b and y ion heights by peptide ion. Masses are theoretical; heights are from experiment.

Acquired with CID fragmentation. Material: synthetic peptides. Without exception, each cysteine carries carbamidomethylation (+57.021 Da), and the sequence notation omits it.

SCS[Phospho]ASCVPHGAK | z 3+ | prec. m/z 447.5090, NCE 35
(147.113 3) "y1" / (206.619 2) "y4++" / (248.070 21) "b2" /
(255.145 10) "y5++" / (275.171 6) "y3" / (304.679 4) "y6++" /
(384.695 30) "y7++" / (412.230 9) "y4" / (415.068 100) "b3" /
(428.211 47) "y8++" / (463.729 13) "y9++" / (486.105 3) "b4" /
(509.283 64) "y5" / (533.678 5) "b9++" / (547.228 37) "y10++" /
(562.188 3) "b10++" / (573.137 3) "b5" / (597.707 5) "b11++" /
(608.352 6) "y6" / (627.244 4) "y11++" / (733.168 5) "b6" /
(768.382 3) "y7"

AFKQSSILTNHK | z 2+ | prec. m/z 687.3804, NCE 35
(284.172 9) "y2" / (347.208 9) "b3" / (363.219 2) "y6++" /
(381.711 2) "b7++" / (398.215 11) "y3" / (475.266 35) "b4" /
(499.262 30) "y4" / (514.280 9) "y9++" / (545.798 2) "b10++" /
(562.298 9) "b5" / (578.328 100) "y10++" / (612.346 41) "y5" /
(614.328 20) "b11++" / (649.330 15) "b6" / (651.862 24) "y11++" /
(725.430 17) "y6" / (762.414 15) "b7" / (812.462 35) "y7" /
(875.499 22) "b8" / (899.495 93) "y8" / (976.546 9) "b9" /
(1027.553 70) "y9" / (1090.589 11) "b10" / (1155.648 7) "y10" /
(1227.648 17) "b11"

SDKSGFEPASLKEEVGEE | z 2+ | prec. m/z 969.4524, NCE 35
(331.161 2) "b3" / (334.124 3) "y3" / (418.193 4) "b4" /
(433.193 6) "y4" / (460.211 2) "b9++" / (475.215 2) "b5" /
(562.235 2) "y5" / (594.293 2) "y11++" / (622.283 12) "b6" /
(624.317 1) "b12++" / (658.814 1) "y12++" / (688.838 5) "b13++" /
(691.278 3) "y6" / (732.349 2) "y13++" / (751.326 56) "b7" /
(753.360 9) "b14++" / (760.859 1) "y14++" / (802.894 44) "b15++" /
(804.375 9) "y15++" / (819.373 23) "y7" / (831.404 11) "b16++" /
(848.378 4) "b8" / (868.423 73) "y16++" / (895.926 91) "b17++" /
(919.416 14) "b9" / (925.936 3) "y17++" / (932.457 10) "y8" /
(1006.448 8) "b10" / (1019.489 13) "y9" / (1090.526 4) "y10" /
(1119.532 18) "b11" / (1187.579 100) "y11" / (1247.627 12) "b12" /
(1316.622 14) "y12" / (1376.669 6) "b13" / (1463.690 4) "y13" /
(1505.712 11) "b14" / (1520.712 10) "y14" / (1604.780 3) "b15" /
(1607.744 11) "y15" / (1661.802 1) "b16"

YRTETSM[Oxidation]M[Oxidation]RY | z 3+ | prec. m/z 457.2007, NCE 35
(182.081 21) "y1" / (316.630 64) "y4++" / (320.172 7) "b2" /
(326.158 21) "b5++" / (338.182 21) "y2" / (360.146 100) "y5++" /
(369.674 29) "b6++" / (410.670 29) "y6++" / (421.219 29) "b3" /
(443.192 21) "b7++" / (485.218 79) "y3" / (516.710 14) "b8++" /
(525.715 7) "y8++" / (550.262 21) "b4" / (594.760 93) "b9++" /
(603.766 36) "y9++" / (632.253 64) "y4" / (651.310 29) "b5" /
(719.285 14) "y5" / (738.342 14) "b6"